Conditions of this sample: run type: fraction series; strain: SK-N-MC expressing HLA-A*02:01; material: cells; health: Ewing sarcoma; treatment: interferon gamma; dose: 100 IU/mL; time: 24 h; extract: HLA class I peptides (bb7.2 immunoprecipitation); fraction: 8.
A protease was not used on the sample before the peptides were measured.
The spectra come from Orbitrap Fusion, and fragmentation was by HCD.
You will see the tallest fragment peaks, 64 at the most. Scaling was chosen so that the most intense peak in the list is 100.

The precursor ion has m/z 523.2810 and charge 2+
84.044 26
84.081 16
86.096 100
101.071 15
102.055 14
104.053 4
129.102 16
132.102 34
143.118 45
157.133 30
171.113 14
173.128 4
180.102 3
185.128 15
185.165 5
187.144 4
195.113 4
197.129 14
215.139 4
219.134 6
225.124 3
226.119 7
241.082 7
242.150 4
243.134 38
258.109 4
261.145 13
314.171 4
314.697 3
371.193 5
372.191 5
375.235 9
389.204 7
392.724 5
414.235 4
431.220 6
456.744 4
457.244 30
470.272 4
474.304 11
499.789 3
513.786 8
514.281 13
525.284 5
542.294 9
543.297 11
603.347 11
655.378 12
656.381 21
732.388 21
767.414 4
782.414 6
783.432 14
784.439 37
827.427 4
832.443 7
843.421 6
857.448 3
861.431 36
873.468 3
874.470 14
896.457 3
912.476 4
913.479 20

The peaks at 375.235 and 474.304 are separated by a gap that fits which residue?
Gap of 99.069 observed, consistent with residue mass 99.068 for valine (V).

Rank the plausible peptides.
ALEEEVRSL
Posterior probability: 99%
Other contenders: none in contention

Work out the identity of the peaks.
132.102 (y1+); 219.134 (y2+); 375.235 (y3+); 474.304 (y4+); 603.347 (y5+); 732.388 (y6+); 861.431 (y7+); 431.220 (y7++); 185.128 (b2+); 314.171 (b3+); 827.427 (b7+); 843.421 (y7-H2O+); 157.133 (a2+); 84.044 (imm(E-H2O)); 86.096 (imm(L/I)); 102.055 (imm(E))
Another precursor seems to contribute: GLDKQIQEL (2+), giving 171.113 (b2+); 261.145 (y2+); 389.204 (y3+); 414.235 (b4+); 542.294 (b5+); 655.378 (b6+); 783.432 (b7+); 873.468 (y7+); 912.476 (b8+)